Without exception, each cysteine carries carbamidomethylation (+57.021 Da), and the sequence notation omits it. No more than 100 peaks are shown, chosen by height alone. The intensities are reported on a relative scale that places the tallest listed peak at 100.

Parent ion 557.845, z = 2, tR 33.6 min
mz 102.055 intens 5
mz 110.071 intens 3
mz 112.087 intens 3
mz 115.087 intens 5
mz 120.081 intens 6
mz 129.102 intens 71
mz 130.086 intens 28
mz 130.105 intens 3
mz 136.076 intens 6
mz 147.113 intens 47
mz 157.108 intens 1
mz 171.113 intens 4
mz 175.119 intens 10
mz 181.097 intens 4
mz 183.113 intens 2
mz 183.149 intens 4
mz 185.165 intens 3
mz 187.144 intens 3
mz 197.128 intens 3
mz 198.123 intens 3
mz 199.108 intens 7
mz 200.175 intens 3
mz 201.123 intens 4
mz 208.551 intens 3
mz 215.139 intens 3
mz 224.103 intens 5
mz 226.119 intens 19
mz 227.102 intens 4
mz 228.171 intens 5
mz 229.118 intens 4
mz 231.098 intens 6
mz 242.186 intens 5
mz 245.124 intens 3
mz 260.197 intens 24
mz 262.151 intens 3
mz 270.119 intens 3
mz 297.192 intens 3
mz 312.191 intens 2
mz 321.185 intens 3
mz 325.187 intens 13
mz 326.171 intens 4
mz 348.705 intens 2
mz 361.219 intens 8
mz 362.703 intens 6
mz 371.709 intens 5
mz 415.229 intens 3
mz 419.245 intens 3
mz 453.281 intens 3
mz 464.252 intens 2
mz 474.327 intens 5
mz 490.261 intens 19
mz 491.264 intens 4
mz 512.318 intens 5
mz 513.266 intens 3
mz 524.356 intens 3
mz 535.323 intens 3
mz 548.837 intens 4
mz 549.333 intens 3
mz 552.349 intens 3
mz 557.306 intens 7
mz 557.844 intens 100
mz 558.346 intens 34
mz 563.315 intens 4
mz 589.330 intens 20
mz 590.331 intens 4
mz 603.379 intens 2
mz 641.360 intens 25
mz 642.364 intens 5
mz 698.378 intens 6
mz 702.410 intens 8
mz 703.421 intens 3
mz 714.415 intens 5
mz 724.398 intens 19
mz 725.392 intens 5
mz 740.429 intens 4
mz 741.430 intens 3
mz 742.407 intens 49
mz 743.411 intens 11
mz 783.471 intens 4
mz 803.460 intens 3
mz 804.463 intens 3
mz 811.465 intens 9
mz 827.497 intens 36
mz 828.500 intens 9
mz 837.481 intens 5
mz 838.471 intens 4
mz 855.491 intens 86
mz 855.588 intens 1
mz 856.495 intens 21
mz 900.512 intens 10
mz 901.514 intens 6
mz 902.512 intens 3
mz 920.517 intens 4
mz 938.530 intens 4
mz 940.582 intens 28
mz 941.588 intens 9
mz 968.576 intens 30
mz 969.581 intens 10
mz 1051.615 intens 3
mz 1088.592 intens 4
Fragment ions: 147.113 [y(1)]; 260.197 [y(2)]; 474.327 [y(4)]; 512.318 [b(4)]; 641.360 [b(5)]; 321.185 [b(5)^2]; 742.407 [b(6)]; 371.709 [b(6)^2]; 855.491 [b(7)]; 968.576 [b(8)]; 129.102 [y(1)-18]; 130.086 [y(1)-17]; 242.186 [y(2)-18]; 724.398 [b(6)-18]; 362.703 [b(6)-18^2]; 837.481 [b(7)-18]; 838.471 [b(7)-17]; 419.245 [b(7)-18^2]; 714.415 [a(6)]; 827.497 [a(7)]; 940.582 [a(8)]; 548.837 [prec-18^2]; 557.844 [prec^2]; 187.144 [internal TL-28]; 197.128 [internal TL-18]; 215.139 [internal TL]; 231.098 [internal ET]; 102.055 [E immonium]; 112.087 [R-17 immonium]; 130.105 [y(1)-18 13C]; 558.346 [prec^2 13C]; 642.364 [b(5) 13C]; 743.411 [b(6) 13C]; 828.500 [a(7) 13C]; 856.495 [b(7) 13C]; 941.588 [a(8) 13C]; 969.581 [b(8) 13C]
Assignment: REILETLIK
Assignment confidence: very strong, 99%
Close rivals: none found
Chemical formula: C50H91N13O15; Bond coverage: 5 of 8; Source protein: Glutamine--fructose-6-phosphate aminotransferase [isomerizing] 1 (GFPT1, Q06210); Species: Homo sapiens

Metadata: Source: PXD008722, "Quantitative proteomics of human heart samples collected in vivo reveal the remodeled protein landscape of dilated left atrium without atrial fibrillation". The biological source of the sample is Homo sapiens. Sample conditions: material: right atrium biopsy; clinical group: mitral valve regurgitation; fraction: 8. The proteins underwent trypsin digestion. The fragmentation method was HCD, and the measurements were made on Q Exactive.